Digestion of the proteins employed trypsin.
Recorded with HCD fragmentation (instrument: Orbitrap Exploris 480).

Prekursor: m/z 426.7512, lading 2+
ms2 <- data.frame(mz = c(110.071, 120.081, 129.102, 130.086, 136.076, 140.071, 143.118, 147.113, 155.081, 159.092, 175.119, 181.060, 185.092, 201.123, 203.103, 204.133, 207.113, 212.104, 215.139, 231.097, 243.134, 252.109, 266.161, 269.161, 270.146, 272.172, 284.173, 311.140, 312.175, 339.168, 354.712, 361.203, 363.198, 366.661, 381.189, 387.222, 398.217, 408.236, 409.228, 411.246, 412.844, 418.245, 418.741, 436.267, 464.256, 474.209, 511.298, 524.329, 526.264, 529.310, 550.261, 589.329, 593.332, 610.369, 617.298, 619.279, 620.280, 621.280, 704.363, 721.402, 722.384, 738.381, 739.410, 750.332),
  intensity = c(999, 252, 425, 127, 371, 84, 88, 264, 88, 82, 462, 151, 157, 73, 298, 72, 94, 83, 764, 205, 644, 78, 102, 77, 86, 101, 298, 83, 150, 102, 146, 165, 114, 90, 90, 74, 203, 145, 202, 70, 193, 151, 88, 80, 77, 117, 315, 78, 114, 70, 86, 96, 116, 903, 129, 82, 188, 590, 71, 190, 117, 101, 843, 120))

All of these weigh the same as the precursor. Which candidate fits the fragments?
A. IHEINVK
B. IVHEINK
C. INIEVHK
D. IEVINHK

IEVINHK, choice D.

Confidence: 0.99
Annotation: 110.071 imm(H), 610.369 y5, 739.410 y6, 215.139 a2, 243.134 b2, 129.102 y1-H2O, 511.298 y4, 284.173 y2, 147.113 y1, 398.217 y3, 721.402 y6-H2O, 361.203 y6-H2O++, 130.086 y1-NH3, 722.384 y6-NH3, 266.161 y2-H2O, 381.189 y3-NH3, 252.109 internal NH